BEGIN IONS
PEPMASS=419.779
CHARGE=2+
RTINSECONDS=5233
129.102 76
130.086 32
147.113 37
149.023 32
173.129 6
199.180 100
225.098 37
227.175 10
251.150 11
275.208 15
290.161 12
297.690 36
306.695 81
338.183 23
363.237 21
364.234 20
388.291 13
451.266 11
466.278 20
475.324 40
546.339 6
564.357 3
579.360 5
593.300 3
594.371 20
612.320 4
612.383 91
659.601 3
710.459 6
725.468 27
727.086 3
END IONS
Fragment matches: 129.102 -> y1-H2O | 130.086 -> y1-NH3 | 147.113 -> y1 | 199.180 -> a2 | 225.098 -> internal-HS | 227.175 -> b2 | 251.150 -> internal-IH | 275.208 -> y2 | 297.690 -> y5-H2O(2+) | 306.695 -> y5(2+) | 338.183 -> internal-IHS | 363.237 -> y6(2+) | 364.234 -> b3 | 388.291 -> y3 | 451.266 -> b4 | 466.278 -> internal-HSLK | 475.324 -> y4 | 546.339 -> b5-H2O | 594.371 -> y5-H2O | 612.383 -> y5 | 725.468 -> y6
Peptide: IIHSLKK
Chance of being right: 0.99
Modifications: none; Chemical formula: C39H71N11O9; Calculated monoisotopic mass: 837.5436 Da; Explained intensity: 90%; Bond coverage: 6 of 6; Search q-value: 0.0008; Observed mass: 837.543 Da; Order taken from the database: none

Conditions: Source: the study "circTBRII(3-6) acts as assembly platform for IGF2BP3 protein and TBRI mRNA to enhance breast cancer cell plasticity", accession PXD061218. The sample under study is from Homo sapiens. Sample details: strain: MDA-MB-231; material: cell lysate; extract: RNA pull-down with biotinylated antisense probe, on-bead tryptic digest. Digestion: trypsin. Fragment spectra were generated by HCD and measured on Orbitrap Exploris 480.